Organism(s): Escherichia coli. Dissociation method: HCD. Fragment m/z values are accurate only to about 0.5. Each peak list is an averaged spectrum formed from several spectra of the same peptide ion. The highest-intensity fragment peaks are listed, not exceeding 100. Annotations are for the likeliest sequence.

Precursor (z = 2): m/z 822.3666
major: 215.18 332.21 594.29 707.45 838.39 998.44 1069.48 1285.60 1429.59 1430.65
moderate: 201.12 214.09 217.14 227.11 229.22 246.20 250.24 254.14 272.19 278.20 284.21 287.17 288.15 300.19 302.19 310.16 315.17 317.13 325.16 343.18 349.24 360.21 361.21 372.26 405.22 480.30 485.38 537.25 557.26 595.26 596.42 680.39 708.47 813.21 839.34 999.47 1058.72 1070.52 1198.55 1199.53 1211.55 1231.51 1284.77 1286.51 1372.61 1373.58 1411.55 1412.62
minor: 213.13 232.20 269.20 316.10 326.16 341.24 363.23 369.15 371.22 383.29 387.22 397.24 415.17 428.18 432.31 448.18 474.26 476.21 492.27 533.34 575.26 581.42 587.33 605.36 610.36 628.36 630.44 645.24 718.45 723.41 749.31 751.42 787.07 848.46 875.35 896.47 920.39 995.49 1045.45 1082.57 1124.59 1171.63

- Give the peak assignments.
  278.20 -> y2 +MK, 349.24 -> y3 +A, 480.30 -> y4 +M, 537.25 -> y5 +G, 594.29 -> y6 +G, 707.45 -> y7 +L, 838.39 -> y8 +M, 998.44 -> y9 +C[+57.0215], 1069.48 -> y10 +A, 1198.55 -> y11 +E, 1285.60 -> y12 +S, 1372.61 -> y13 +S, 1429.59 -> y14 +G, 215.18 -> b2 +TI, 272.19 -> b3 +G, 575.26 -> b6 +SSE, 332.21 -> y3-NH3, 254.14 -> b3-H2O, 341.24 -> b4-H2O, 428.18 -> b5-H2O, 557.26 -> b6-H2O, 628.36 -> b7-H2O, 595.26 -> y6 13C, 708.47 -> y7 13C, 839.34 -> y8 13C, 999.47 -> y9 13C, 1070.52 -> y10 13C, 1199.53 -> y11 13C, 1286.51 -> y12 13C, 1373.58 -> y13 13C, 1430.65 -> y14 13C

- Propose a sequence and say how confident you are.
  1) TIGSSEAC[+57.0215]MLGGMAMK, 0.99

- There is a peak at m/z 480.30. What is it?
  The identity of the m/z 480.30 peak is y4: the last 4 residues (MAMK), charge 1+.

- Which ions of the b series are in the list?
  b2, b3 and b6.

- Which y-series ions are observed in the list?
  y2, y3, y4, y5, y6, y7, y8, y9, y10, y11, y12, y13 and y14.